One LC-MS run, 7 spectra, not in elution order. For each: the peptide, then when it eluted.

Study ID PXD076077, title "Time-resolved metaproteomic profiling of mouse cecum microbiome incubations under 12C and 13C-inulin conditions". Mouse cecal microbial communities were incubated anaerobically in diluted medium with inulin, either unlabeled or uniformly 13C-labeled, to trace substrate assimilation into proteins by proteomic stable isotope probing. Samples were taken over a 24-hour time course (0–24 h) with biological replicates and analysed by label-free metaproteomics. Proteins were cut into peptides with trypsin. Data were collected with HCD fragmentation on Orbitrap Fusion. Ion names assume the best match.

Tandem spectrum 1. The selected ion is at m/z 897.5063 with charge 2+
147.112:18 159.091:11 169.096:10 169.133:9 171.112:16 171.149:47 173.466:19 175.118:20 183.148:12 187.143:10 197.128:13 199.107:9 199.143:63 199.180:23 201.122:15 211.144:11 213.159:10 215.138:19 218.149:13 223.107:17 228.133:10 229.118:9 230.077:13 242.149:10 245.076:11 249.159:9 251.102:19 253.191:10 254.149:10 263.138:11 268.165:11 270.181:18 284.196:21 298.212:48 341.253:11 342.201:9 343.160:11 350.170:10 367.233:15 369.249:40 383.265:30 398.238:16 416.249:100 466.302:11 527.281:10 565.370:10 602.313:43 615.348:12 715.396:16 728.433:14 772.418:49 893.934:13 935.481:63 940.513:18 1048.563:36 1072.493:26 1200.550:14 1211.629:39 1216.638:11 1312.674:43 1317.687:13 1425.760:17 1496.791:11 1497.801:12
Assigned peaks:
m/z 147.112: y1
m/z 218.149: y2
m/z 416.249: y4
m/z 602.313: y6
m/z 715.396: y7
m/z 772.418: y8
m/z 935.481: y9
m/z 1048.563: y10
m/z 1211.629: y11
m/z 1312.674: y12
m/z 1425.760: y13
m/z 1496.791: y14
m/z 199.143: b2
m/z 298.212: b3
m/z 369.249: b4
m/z 201.122: y2-NH3
m/z 398.238: y4-H2O
m/z 527.281: y5-H2O
m/z 565.370: b6-H2O
m/z 728.433: b7-H2O
m/z 171.149: a2
m/z 341.253: a4
m/z 171.112: int(VA)
m/z 187.143: int(LT-CO)
m/z 197.128: int(LT-H2O)
m/z 199.107: int(PT)
m/z 215.138: int(LT)
m/z 228.133: int(GIG)
m/z 270.181: int(VVA)
m/z 284.196: int(VAL)
m/z 383.265: int(VVAL)
m/z 1497.801: y14 M+1
Best candidate: VVVALTYIYGIGEPTAK - 99%
Elution time: 72.7 minutes

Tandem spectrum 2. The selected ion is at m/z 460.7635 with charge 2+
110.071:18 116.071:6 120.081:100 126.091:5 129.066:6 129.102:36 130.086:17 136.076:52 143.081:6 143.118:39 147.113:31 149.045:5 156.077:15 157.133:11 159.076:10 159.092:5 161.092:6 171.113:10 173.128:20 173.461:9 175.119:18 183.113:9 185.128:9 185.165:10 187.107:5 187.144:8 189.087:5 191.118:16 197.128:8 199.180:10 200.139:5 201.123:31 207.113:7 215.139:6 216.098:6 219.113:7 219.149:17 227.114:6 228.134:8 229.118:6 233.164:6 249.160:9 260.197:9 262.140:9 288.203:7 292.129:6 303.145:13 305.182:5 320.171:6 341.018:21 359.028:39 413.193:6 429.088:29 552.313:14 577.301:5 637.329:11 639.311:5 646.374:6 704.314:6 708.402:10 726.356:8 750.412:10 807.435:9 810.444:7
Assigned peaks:
m/z 147.113: y1
m/z 305.182: y3
m/z 637.329: y6
m/z 750.412: y7
m/z 171.113: b2
m/z 129.102: y1-H2O
m/z 130.086: y1-NH3
m/z 143.118: a2
m/z 120.081: F immonium
Best candidate: GIINFAASK - 95%
Elution time: 33.0 minutes

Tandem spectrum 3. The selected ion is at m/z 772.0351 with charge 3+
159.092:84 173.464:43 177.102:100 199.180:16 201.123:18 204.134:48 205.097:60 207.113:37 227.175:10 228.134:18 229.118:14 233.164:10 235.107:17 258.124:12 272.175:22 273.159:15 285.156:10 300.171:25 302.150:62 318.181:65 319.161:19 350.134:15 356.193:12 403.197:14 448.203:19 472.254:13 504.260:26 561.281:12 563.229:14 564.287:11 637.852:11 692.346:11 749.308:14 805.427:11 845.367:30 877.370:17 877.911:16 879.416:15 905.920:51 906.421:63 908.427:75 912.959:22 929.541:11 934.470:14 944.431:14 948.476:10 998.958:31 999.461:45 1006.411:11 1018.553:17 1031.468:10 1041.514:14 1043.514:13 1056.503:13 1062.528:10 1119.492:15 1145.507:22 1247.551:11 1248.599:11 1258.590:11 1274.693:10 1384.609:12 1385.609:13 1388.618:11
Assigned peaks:
m/z 204.134: y2
m/z 319.161: y3
m/z 448.203: y4
m/z 563.229: y5
m/z 749.308: y6
m/z 877.370: y8
m/z 1006.411: y9
m/z 1119.492: y10
m/z 1247.551: y11
m/z 1384.609: y12
m/z 905.920: y18^2+
m/z 998.958: y19^2+
m/z 205.097: b2
m/z 318.181: b3
m/z 504.260: b4
m/z 561.281: b5
m/z 300.171: b3-H2O
m/z 177.102: a2
m/z 228.134: int(GAV)
m/z 258.124: int(AW)
m/z 285.156: int(GGAV)
m/z 159.092: W immonium
m/z 906.421: y18^2+ M+1
m/z 999.461: y19^2+ M+1
m/z 1385.609: y12 M+1
Best candidate: GFLWGGAVAAHQLEGAWDEDGK - 99%
Elution time: 72.4 minutes

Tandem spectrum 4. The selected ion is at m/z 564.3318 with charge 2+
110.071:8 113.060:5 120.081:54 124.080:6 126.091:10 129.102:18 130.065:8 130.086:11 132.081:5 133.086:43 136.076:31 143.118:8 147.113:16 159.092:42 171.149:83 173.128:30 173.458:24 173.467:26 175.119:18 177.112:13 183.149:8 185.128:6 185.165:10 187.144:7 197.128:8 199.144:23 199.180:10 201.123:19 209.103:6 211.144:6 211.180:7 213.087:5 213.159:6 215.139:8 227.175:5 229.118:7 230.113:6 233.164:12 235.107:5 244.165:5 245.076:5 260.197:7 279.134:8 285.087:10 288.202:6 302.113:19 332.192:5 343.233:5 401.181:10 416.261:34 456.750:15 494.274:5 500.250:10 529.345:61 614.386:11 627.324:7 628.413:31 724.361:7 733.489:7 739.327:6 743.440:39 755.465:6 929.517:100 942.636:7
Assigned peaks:
m/z 175.119: y1
m/z 288.202: y2
m/z 416.261: y4
m/z 529.345: y5
m/z 628.413: y6
m/z 743.440: y7
m/z 929.517: y8
m/z 199.144: b2
m/z 500.250: b4
m/z 456.750: y8-NH3^2+
m/z 171.149: a2
m/z 185.128: int(AL)
m/z 185.165: int(VL-CO)
m/z 213.159: int(VL)
m/z 302.113: int(WD)
m/z 401.181: int(VWD)
m/z 159.092: W immonium
Best candidate: VVWDVLGALR - 99%
Elution time: 73.4 minutes

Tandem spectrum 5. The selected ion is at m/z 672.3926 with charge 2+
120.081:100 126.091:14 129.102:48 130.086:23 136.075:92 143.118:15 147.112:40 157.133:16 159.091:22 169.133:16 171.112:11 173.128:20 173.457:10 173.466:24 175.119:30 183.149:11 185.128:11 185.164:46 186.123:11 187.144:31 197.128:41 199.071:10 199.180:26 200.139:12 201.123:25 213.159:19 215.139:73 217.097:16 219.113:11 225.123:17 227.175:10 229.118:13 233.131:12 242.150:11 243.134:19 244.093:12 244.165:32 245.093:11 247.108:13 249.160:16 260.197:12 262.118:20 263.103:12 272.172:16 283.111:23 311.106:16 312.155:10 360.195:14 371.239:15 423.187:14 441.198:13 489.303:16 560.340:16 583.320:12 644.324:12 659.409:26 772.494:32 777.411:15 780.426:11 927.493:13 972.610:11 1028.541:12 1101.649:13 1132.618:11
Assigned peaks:
m/z 147.112: y1
m/z 260.197: y2
m/z 489.303: y4
m/z 560.340: y5
m/z 659.409: y6
m/z 772.494: y7
m/z 972.610: y9
m/z 1101.649: y10
m/z 243.134: b2
m/z 129.102: y1-H2O
m/z 130.086: y1-NH3
m/z 225.123: b2-H2O
m/z 441.198: b4-H2O
m/z 215.139: a2
Best candidate: EIESLIVATQIK - 99%
Elution time: 54.1 minutes

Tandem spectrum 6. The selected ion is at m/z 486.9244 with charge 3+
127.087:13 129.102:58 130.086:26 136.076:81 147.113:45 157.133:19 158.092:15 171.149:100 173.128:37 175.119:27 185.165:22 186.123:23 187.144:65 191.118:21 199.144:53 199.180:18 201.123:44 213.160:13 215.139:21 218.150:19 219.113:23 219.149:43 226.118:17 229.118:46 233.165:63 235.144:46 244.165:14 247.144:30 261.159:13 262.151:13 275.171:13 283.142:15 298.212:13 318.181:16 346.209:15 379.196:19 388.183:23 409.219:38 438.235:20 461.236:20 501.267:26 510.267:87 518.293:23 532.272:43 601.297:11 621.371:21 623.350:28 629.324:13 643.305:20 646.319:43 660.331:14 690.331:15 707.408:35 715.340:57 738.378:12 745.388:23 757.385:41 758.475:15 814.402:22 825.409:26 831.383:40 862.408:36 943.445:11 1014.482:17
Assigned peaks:
m/z 147.113: y1
m/z 218.150: y2
m/z 346.209: y3
m/z 461.236: y4
m/z 532.272: y5
m/z 660.331: y6
m/z 757.385: y7
m/z 379.196: y7^2+
m/z 814.402: y8
m/z 943.445: y9
m/z 1014.482: y10
m/z 199.144: b2
m/z 298.212: b3
m/z 129.102: y1-H2O
m/z 130.086: y1-NH3
m/z 201.123: y2-NH3
m/z 643.305: y6-NH3
m/z 171.149: a2
m/z 283.142: int(GPQ)
m/z 318.181: int(VFA)
Best candidate: VVVFAEGPQADQAK - 99%
Elution time: 28.8 minutes

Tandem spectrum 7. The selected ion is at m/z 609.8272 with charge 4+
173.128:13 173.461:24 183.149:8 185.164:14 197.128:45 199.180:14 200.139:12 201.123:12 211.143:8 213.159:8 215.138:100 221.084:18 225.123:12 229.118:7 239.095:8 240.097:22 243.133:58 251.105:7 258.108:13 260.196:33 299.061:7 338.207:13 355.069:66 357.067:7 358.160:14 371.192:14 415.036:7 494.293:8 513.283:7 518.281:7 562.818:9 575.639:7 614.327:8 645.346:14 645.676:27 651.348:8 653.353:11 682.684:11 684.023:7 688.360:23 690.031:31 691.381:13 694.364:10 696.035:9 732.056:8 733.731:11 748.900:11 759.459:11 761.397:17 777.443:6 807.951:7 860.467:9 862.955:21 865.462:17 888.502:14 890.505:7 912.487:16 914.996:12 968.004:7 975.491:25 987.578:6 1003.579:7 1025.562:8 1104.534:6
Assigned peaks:
m/z 260.196: y2
m/z 518.281: y4
m/z 759.459: y6
m/z 888.502: y7
m/z 1025.562: y8
m/z 513.283: y8^2+
m/z 562.818: y9^2+
m/z 691.381: y11^2+
m/z 748.900: y12^2+
m/z 862.955: y14^2+
m/z 575.639: y14^3+
m/z 912.487: y15^2+
m/z 651.348: y16^3+
m/z 694.364: y17^3+
m/z 732.056: y18^3+
m/z 243.133: b2
m/z 968.004: y16-NH3^2+
m/z 225.123: b2-H2O
m/z 338.207: b3-H2O
m/z 215.138: a2
m/z 371.192: int(LEQ)
Best candidate: ELLEQVDIDKEVHELKEELK - 99%
Elution time: 68.4 minutes